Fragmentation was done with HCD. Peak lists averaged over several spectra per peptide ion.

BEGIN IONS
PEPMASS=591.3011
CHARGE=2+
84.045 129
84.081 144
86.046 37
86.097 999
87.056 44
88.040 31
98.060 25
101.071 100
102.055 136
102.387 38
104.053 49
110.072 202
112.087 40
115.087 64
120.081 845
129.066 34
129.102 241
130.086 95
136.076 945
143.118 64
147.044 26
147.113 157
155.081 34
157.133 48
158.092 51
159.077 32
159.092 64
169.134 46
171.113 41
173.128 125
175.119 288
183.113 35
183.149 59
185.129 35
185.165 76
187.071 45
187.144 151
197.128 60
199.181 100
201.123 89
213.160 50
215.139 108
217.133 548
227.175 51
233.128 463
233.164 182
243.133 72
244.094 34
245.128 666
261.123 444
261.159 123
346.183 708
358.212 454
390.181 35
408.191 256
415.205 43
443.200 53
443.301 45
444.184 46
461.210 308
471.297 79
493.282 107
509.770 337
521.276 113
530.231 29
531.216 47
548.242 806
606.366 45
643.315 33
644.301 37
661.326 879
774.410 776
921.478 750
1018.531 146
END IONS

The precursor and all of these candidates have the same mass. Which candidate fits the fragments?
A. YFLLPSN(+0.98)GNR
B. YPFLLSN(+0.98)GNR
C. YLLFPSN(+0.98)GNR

B, which is YPFLLSN(+0.98)GNR.

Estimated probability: 98%
Explained peaks:
Imm-L/I	86.097
Imm-Y	136.076
y6	661.326
Imm-F	120.081
y5	548.242
y7	774.410
y8	921.478
y3	346.183
internal-PF	245.128
internal-PF-CO	217.133
a2	233.128
internal-PFL	358.212
b2	261.123
y9(2+)	509.770
y4	461.210
y1	175.119
b3	408.191
internal-FL-CO	233.164
y9	1018.531
internal-LS-CO	173.128
internal-FL	261.159
b4	521.276
a4	493.282
internal-LL-CO	199.181
internal-LS	201.123
internal-PFLL	471.297
y4-H2O	443.200
y1-NH3	158.092
internal-LL	227.175
y5-NH3	531.216
y4-NH3	444.184
Imm-N	87.056
Imm-R-NH3	112.087
y6-NH3	644.301
internal-LS-H2O	183.113
b3-H2O	390.181
y6-H2O	643.315
y5-H2O	530.231